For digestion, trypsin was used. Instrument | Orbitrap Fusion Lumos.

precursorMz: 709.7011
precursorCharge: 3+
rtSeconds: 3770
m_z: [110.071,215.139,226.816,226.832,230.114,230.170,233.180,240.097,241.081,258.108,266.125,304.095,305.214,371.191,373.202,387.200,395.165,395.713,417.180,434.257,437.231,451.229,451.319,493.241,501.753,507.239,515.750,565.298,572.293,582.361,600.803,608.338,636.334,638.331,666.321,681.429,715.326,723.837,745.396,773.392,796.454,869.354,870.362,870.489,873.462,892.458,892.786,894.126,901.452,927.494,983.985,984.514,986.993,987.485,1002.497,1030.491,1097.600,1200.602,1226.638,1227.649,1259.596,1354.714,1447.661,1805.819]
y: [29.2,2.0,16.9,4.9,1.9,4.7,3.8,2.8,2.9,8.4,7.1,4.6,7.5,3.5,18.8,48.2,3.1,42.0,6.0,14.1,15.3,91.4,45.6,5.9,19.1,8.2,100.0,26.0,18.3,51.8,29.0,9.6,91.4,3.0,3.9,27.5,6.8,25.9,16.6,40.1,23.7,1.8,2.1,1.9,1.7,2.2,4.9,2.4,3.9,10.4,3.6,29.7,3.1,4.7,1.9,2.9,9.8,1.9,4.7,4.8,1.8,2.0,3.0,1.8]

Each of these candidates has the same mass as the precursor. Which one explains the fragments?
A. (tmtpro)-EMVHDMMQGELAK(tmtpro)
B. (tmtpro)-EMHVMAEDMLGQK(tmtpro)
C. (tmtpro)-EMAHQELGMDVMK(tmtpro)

Option C. b and y ions matched in the spectrum: 3 for A, 3 for B and 22 for C.

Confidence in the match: almost certain
Annotation:
* 110.071 = imm(H)
* 230.114 = QE-CO internal
* 240.097 = QE-H2O internal
* 258.108 = QE internal
* 266.125 = HQ internal
* 304.095 = GMD internal
* 305.214 = whole tag
* 371.191 = QEL internal
* 387.200 = b(4)++
* 395.165 = HQE internal
* 417.180 = LGMD internal
* 434.257 = b(1)
* 451.229 = b(5)++
* 451.319 = y(1)
* 507.239 = b(6)-NH3++
* 515.750 = b(6)++
* 565.298 = b(2)
* 572.293 = b(7)++
* 582.361 = y(2)
* 600.803 = b(8)++
* 608.338 = a(3)
* 636.334 = b(3)
* 666.321 = b(9)++
* 681.429 = y(3)
* 715.326 = b(10)-NH3++
* 723.837 = b(10)++
* 745.396 = a(4)
* 773.392 = b(4)
* 796.454 = y(4)
* 873.462 = a(5)
* 901.452 = b(5)
* 927.494 = y(5)
* 984.514 = y(6)
* 1002.497 = a(6)
* 1030.491 = b(6)
* 1097.600 = y(7)
* 1200.602 = b(8)
* 1226.638 = y(8)
* 1227.649 = y(8) isotope